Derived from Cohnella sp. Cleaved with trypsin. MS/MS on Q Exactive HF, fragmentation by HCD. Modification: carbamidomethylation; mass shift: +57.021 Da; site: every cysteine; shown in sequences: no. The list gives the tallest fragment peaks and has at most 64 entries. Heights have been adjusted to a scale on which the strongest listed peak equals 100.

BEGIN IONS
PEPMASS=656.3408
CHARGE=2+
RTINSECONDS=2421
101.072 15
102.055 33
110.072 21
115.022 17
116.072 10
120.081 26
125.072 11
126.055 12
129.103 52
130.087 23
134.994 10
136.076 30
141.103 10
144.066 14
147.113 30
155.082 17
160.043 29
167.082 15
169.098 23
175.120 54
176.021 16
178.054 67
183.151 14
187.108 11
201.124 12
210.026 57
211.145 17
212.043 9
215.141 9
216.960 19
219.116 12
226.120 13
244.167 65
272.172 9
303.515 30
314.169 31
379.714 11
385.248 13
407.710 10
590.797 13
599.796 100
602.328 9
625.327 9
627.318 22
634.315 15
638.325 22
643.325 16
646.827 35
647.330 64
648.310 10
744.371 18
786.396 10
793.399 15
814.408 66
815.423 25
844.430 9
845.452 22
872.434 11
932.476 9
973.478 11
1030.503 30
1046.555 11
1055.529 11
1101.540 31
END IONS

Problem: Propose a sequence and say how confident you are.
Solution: IPAGTQTGTYFR
Estimated confidence: 99%

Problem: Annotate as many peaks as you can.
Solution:
175.120 → y1+
643.325 → y5+
744.371 → y6+
872.434 → y7+
973.478 → y8+
1030.503 → y9+
1101.540 → y10+
599.796 → y11++
211.145 → b2+
590.797 → y11-H2O++
183.151 → a2+
647.330 → p-H2O++
226.120 → internal PAG
101.072 → immonium Q
120.081 → immonium F
136.076 → immonium Y